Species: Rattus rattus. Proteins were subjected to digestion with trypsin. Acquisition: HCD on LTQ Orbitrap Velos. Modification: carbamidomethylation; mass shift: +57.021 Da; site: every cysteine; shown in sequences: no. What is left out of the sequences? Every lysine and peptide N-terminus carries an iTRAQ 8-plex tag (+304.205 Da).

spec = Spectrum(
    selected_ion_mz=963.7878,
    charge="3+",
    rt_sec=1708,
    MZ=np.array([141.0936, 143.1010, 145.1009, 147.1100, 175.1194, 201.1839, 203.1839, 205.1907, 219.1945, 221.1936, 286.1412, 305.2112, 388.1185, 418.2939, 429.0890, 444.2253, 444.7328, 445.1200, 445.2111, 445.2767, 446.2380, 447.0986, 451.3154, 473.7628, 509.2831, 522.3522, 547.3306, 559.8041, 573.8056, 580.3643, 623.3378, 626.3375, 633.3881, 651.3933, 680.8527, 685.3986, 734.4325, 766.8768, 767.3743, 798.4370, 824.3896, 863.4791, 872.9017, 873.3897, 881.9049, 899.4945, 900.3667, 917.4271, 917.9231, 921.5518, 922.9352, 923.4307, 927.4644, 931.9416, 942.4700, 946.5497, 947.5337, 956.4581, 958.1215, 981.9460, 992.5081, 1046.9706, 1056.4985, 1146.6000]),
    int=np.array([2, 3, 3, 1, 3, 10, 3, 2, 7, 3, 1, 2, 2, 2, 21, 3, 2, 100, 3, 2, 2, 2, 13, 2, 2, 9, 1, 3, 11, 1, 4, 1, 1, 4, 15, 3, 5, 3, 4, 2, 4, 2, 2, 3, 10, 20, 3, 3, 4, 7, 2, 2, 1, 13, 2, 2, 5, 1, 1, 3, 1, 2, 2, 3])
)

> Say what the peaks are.
305.2112 is cleaved tag, 418.2939 is b1, 451.3154 is y1, 473.7628 is b5++, 509.2831 is b6++, 522.3522 is y2, 547.3306 is b2, 573.8056 is b7++, 623.3378 is b8++, 633.3881 is y3-H2O, 651.3933 is y3, 680.8527 is b9++, 734.4325 is y4-CH4SO, 766.8768 is b11++, 767.3743 is b11++ isotope, 798.4370 is y4, 824.3896 is b12++, 863.4791 is y5-CH4SO, 872.9017 is b13-H2O++, 873.3897 is b13-NH3++, 881.9049 is b13++, 917.4271 is b14++, 917.9231 is b14++ isotope, 927.4644 is y5, 958.1215 is precursor-NH3+++, 981.9460 is b15++, 992.5081 is y6-CH4SO, 1056.4985 is y6, 1146.6000 is b7

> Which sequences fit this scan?
1. LERENAEVDGDDDAEEM(+15.99)EAK 0.99